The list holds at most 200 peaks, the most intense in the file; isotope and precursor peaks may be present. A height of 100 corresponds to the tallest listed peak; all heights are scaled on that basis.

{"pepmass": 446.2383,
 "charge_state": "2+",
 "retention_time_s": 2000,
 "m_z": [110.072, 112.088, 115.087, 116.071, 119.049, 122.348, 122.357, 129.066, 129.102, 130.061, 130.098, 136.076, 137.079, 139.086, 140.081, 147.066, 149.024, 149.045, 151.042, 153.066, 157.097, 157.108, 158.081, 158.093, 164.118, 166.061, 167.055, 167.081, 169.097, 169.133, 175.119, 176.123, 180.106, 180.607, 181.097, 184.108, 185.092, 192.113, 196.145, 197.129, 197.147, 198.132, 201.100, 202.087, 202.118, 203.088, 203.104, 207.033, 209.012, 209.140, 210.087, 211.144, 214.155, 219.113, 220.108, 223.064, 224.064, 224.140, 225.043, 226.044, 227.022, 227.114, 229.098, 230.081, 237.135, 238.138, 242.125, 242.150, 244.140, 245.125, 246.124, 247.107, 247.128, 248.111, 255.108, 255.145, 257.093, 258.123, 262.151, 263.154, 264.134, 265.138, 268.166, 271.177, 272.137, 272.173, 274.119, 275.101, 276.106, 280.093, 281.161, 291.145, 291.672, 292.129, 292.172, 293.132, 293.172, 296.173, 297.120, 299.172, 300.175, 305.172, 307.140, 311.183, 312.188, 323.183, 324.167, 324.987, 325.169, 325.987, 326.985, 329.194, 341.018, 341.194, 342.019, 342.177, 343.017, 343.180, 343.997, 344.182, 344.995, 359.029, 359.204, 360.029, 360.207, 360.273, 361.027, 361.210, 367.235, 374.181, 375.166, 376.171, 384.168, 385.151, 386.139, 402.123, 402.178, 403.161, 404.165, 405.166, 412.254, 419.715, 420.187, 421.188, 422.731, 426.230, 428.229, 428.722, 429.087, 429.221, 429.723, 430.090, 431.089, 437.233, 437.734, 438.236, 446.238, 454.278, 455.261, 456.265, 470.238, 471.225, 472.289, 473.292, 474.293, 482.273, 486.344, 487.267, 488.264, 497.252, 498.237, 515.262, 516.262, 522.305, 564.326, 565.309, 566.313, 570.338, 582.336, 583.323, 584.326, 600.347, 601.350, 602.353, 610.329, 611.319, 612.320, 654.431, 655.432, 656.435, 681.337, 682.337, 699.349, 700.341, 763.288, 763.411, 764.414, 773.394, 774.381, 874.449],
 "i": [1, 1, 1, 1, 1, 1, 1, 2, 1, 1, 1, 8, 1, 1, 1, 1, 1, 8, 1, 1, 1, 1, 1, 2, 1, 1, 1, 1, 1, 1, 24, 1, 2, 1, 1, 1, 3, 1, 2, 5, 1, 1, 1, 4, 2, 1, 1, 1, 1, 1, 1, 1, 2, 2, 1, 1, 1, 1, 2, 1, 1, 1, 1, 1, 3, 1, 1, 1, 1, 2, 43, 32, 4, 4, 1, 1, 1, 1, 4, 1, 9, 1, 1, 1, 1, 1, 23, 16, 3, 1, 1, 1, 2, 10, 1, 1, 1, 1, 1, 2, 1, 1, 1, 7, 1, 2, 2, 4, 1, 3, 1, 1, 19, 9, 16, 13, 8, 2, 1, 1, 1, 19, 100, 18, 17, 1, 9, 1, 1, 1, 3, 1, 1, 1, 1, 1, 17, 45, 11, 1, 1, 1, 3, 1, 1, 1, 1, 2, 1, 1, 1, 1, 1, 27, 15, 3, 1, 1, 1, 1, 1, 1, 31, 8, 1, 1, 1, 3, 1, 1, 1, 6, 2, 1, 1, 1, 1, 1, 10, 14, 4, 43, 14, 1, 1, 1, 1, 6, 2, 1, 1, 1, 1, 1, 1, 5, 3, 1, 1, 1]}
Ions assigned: 175.12 y1 +R, 262.15 y2 +S, 359.20 y3 +P, 472.29 y4 +I, 600.35 y5 +Q, 763.41 y6 +Y, 292.13 b2 +QY, 420.19 b3 +Q, 157.11 y1-H2O, 158.09 y1-NH3, 244.14 y2-H2O, 245.13 y2-NH3, 341.19 y3-H2O, 342.18 y3-NH3, 454.28 y4-H2O, 455.26 y4-NH3, 582.34 y5-H2O, 583.32 y5-NH3, 291.67 y5-H2O^2+, 274.12 b2-H2O, 275.10 b2-NH3, 402.18 b3-H2O, 403.16 b3-NH3, 515.26 b4-H2O, 699.35 b6-H2O, 264.13 a2, 437.23 precursor-H2O^2+, 446.24 precursor^2+, 157.10 PS-CO internal, 167.08 PS-H2O internal, 185.09 PS internal, 211.14 IP internal, 214.16 QI-CO internal, 242.15 QI internal, 112.09 immonium R-NH3, 136.08 immonium Y, 137.08 immonium Y isotope, 176.12 y1 isotope, 263.15 y2 isotope, 265.14 a2 isotope, 276.11 b2-NH3 isotope, 292.17 y5-H2O^2+ isotope, 293.13 b2 isotope, 343.18 y3-NH3 isotope, 344.18 y3-NH3 2nd isotope, 360.21 y3 isotope, 361.21 y3 2nd isotope, 404.17 b3-NH3 isotope, 405.17 b3-NH3 2nd isotope, 421.19 b3 isotope, 437.73 precursor-H2O^2+ isotope, 438.24 precursor-H2O^2+ 2nd isotope, 456.27 y4-NH3 isotope, 473.29 y4 isotope, 474.29 y4 2nd isotope, 516.26 b4-H2O isotope, 584.33 y5-NH3 isotope, 601.35 y5 isotope, 602.35 y5 2nd isotope, 764.41 y6 isotope
Top hit: QYQIPSR, 99%
Modified residues: none
Elemental formula: C39H62N12O12
Bonds covered: 6 of 6
Protein match: Protein Smaug homolog 1 (SAMD4A, Q9UPU9)
Position in protein: 598-604
Observed mass: 890.462 Da
Order not shown by the fragments: none

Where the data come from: Derived from Homo sapiens. Proteins were digested with trypsin. The peptide ions were fragmented by HCD.